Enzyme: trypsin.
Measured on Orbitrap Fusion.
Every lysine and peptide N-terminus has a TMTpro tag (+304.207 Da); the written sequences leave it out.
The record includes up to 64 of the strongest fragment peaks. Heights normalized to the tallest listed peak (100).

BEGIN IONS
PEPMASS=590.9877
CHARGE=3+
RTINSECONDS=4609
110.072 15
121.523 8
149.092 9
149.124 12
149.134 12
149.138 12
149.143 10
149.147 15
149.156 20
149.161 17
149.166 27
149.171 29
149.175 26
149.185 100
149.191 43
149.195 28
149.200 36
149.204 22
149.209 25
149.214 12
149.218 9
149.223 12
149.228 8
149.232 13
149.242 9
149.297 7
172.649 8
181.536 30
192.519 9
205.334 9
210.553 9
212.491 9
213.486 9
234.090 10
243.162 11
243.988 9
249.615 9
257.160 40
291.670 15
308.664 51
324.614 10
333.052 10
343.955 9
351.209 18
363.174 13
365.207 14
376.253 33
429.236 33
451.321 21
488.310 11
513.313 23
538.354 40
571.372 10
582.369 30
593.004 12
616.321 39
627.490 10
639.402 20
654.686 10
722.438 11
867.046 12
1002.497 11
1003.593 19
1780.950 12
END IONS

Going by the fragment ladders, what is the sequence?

From precursor m/z 590.9877 and charge 3+, the neutral mass comes to 1769.941 Da.

We read the y series from the C-terminus, starting from water plus a proton (19.018):
y1 451.321: +432.303 = K(+304.21)
y2 538.354: +87.033 = S
y3 639.402: +101.048 = T
The last y ion falls 1131.55 short of MH+, which corresponds to unidentified residues

b series, reading in from the N-terminus, initial value a proton (1.007):
b1 376.253: +375.246 = A with the terminal +304.21
b2 513.313: +137.060 = H
b3 616.321: +103.008 = C

Given the precursor mass, the b ion at 616.321 and the y ion at 639.402 break bonds that are 516.23 apart: unidentified residues

So far the sequence reads AHC{516.23}TSK, with masses in place of the unread parts.

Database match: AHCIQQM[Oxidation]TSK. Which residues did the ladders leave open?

516.23: IQQM[Oxidation], 516.237 by calculation
Whole peptide: calculated 1769.941 Da, measured 1769.941.

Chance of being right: 0.99
Peak annotations:
110.07 → H immonium
257.16 → b_2(2+)
308.66 → b_3(2+)
365.21 → b_4(2+)
376.25 → b_1
429.24 → b_5(2+)
451.32 → y_1
513.31 → b_2
538.35 → y_2
616.32 → b_3
639.40 → y_3
722.44 → y_4-CH4SO